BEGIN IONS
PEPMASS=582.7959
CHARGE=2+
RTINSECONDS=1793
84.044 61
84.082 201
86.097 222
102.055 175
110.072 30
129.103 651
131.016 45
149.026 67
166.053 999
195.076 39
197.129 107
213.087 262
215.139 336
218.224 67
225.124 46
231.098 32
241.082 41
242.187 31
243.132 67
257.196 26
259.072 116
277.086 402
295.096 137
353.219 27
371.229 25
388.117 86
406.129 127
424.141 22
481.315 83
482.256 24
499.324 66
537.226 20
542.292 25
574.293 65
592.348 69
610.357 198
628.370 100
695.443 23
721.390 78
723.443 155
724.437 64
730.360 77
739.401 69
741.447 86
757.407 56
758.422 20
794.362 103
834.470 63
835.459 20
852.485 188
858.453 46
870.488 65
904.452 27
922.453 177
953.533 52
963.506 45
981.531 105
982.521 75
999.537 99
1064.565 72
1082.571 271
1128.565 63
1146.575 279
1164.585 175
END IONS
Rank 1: ELKKEIEEM(+15.99)
Confidence: confident, 99%
Mods: oxidation on M9
Theoretical neutral mass: 1163.5744 Da
Bonds covered: 7 of 8
Protein match: Probable ATP-dependent RNA helicase DDX46 (DDX46, Q7L014)
Protein's organism: Homo sapiens
Order not fixed by the main ion series: E1-L2
Fragment assignments: y1 at 166.053; y2-18 at 277.086; a2 at 215.139; imm. L/I at 86.097; imm. K-17 at 84.082; b5-18 at 610.357; b7-18 at 852.485; y7 at 922.453; precursor at 1164.585; a1 at 102.055; b6-18 at 723.443; y2 at 295.096; y3-18 at 406.129; b8-18 at 981.531; y6 at 794.362; b5 at 628.370; b8 at 999.537; b6 at 741.447; b4-18 at 481.315; y6-64 at 730.360; b8-17 at 982.521; b2 at 243.132; b4 at 499.324; b7 at 870.488; b6-17 at 724.437; imm. E-18 at 84.044; y7-64 at 858.453; b2-18 at 225.124; y2-64 at 231.098; LK internal at 242.187; b3-18 at 353.219; y7-18 at 904.452; KK internal at 257.196; b3 at 371.229; y3 at 424.141; y4 at 537.226

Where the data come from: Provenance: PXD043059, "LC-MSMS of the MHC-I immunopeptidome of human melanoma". Sampled organism(s): Homo sapiens. Enzyme: none (no digestion step). The instrument in this experiment was orbitrap.